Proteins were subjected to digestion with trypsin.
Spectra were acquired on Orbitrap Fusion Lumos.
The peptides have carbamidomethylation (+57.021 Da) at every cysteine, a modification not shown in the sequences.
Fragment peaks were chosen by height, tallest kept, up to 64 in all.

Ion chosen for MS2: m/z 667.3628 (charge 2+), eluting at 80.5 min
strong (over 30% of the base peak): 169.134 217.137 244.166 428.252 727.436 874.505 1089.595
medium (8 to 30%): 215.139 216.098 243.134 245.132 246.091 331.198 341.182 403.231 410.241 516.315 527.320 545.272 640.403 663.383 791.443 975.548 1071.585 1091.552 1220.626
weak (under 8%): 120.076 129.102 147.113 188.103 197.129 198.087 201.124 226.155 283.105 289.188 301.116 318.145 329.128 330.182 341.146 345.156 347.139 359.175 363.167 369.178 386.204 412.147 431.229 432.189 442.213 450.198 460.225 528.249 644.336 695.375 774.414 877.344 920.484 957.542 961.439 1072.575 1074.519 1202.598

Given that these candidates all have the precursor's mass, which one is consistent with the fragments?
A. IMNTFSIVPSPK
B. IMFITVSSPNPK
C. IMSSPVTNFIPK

A
Number of matched b and y ions: 14 for A, 5 for B and 5 for C.

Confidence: almost certain
Assignments: 147.113 y1, 244.166 y2, 331.198 y3, 428.252 y4, 527.320 y5, 640.403 y6, 727.436 y7, 874.505 y8, 975.548 y9, 1089.595 y10, 1220.626 y11, 245.132 b2, 359.175 b3, 460.225 b4, 129.102 y1-H2O, 226.155 y2-H2O, 410.241 y4-H2O, 957.542 y9-H2O, 1071.585 y10-H2O, 1072.575 y10-NH3, 442.213 b4-H2O, 217.137 a2, 169.134 internal VP-CO, 188.103 internal NT-CO, 197.129 internal VP, 198.087 internal NT-H2O, 201.124 internal SI, 216.098 internal NT, 246.091 internal MN, 329.128 internal MNT-H2O, 345.156 internal NTF-H2O, 347.139 internal MNT, 363.167 internal NTF, 450.198 internal NTFS